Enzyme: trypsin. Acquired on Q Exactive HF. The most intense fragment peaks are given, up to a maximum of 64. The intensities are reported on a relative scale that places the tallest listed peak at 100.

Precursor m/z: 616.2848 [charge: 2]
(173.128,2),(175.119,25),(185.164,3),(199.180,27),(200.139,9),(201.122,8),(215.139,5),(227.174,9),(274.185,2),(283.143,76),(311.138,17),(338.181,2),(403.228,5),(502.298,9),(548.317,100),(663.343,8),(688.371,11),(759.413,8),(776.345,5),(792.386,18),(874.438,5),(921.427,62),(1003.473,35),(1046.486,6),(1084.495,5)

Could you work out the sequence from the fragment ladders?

Neutral precursor mass: 1230.555 Da, from m/z 616.2848 at charge 2+.

The y ladder begins at 19.018 (water plus a proton) and is read from the C-terminus:
y1 175.119: +156.101 = R
y2 338.181: +163.062 = Y
y4 548.317: +210.136 = a gap, perhaps L/I + P
y5 663.343: +115.026 = D
y6 792.386: +129.043 = E
y7 921.427: +129.041 = E
y8 1084.495: +163.068 = Y
From the final y ion to the full peptide (MH+): 147.07 = F

Sequence with mass gaps: FYEED(210.136 Da)YR.

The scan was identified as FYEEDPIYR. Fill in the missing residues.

Gap 210.136 -> PI (210.137)
Whole peptide: calculated 1230.556 Da, measured 1230.555.

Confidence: high, 99%
Explained peaks: y1 at 175.119, a2 at 283.143, b2 at 311.138, y2 at 338.181, y4 at 548.317, y5 at 663.343, y6 at 792.386, y7 at 921.427, y8 at 1084.495